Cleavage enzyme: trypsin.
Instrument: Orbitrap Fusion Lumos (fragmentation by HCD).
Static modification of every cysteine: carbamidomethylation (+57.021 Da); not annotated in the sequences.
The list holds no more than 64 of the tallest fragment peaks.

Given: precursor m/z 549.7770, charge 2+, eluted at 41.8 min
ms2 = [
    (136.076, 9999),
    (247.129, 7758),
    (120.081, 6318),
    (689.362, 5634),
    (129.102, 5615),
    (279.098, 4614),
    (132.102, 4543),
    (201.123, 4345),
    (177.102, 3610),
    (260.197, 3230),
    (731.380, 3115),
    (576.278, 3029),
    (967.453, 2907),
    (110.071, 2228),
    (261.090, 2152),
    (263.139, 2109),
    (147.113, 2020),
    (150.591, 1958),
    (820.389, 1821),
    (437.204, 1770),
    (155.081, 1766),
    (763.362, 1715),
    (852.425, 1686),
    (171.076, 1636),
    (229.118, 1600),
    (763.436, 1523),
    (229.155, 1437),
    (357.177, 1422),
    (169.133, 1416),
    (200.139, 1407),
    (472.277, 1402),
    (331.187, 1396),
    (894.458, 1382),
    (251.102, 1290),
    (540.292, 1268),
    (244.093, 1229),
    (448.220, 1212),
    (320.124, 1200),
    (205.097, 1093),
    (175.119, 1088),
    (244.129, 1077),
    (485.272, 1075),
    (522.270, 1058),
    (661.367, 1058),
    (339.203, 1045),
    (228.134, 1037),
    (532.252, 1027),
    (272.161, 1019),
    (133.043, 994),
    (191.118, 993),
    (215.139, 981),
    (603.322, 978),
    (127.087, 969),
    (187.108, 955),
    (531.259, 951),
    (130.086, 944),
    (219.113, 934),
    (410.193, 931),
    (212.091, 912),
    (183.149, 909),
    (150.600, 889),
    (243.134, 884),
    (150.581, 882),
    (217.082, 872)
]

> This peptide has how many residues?
Residues: 9.

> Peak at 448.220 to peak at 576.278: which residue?
Measured gap 128.058 versus residue mass 128.059: a match to glutamine (Q).

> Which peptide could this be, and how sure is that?
GFKDQIYDI, probability 0.99

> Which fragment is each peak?
136.076 -> immonium Y, 247.129 -> y2+, 120.081 -> immonium F, 689.362 -> b6+, 132.102 -> y1+, 177.102 -> a2+, 576.278 -> b5+, 967.453 -> b8+, 852.425 -> b7+, 229.118 -> y2-H2O+, 357.177 -> int DQI, 894.458 -> y7+, 448.220 -> b4+, 205.097 -> b2+, 485.272 -> int KDQI, 661.367 -> a6+, 410.193 -> y3+

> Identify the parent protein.
Eukaryotic initiation factor 4A-I (EIF4A1, P60842), residues 191 to 199.

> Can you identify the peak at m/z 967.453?
The signal at m/z 967.453 is annotated b8+: the first 8 residues (GFKDQIYD), charge 1+.

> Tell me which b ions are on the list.
b2, b4, b5, b6, b7 and b8.